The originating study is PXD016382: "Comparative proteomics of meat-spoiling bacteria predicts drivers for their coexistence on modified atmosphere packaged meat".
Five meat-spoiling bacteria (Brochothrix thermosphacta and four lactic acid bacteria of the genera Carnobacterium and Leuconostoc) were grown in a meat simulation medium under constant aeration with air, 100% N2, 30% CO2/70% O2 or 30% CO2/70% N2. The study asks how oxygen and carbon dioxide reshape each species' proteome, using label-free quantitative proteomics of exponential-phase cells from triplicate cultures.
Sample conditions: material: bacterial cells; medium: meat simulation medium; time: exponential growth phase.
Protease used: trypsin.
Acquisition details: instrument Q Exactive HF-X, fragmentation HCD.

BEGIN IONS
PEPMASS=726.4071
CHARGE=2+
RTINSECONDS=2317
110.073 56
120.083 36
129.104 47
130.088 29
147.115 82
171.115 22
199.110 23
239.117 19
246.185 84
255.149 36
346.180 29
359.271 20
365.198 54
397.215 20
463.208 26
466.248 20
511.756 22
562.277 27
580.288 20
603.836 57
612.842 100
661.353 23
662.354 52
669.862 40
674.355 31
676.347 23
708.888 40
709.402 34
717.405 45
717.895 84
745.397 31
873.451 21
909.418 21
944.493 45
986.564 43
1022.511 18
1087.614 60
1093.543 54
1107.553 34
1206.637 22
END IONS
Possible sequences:
#1 INHTNAEELAIVK (99%)
Molecular formula: C63H106N18O21; Theoretical neutral mass: 1450.7780 Da; Cleavages seen: 10 of 12; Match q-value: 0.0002; Organism: Brochothrix thermosphacta; Order not shown by the fragments: A6-E8
Assignments: {"612.842": "y11 2+", "246.185": "y2", "717.895": "p-NH3 2+", "147.115": "y1", "1087.614": "y10", "603.836": "y11-H2O 2+", "110.073": "imm(H)", "365.198": "b3", "1093.543": "b10", "129.104": "y1-H2O", "717.405": "p-H2O 2+", "986.564": "y9", "669.862": "y12 2+", "130.088": "y1-NH3", "562.277": "b5-H2O", "661.353": "y12-NH3 2+", "511.756": "b9 2+", "1206.637": "b11", "909.418": "b8", "580.288": "b5", "466.248": "b4", "359.271": "y3", "239.117": "int HT", "1022.511": "b9"}
Looks chimeric with: TPFYAQAGGQVADK (2+, m/z 726.87): b2 199.110, b3 346.180, y7 674.355, y8 745.397, y9 873.451, y10 944.493, y11 1107.553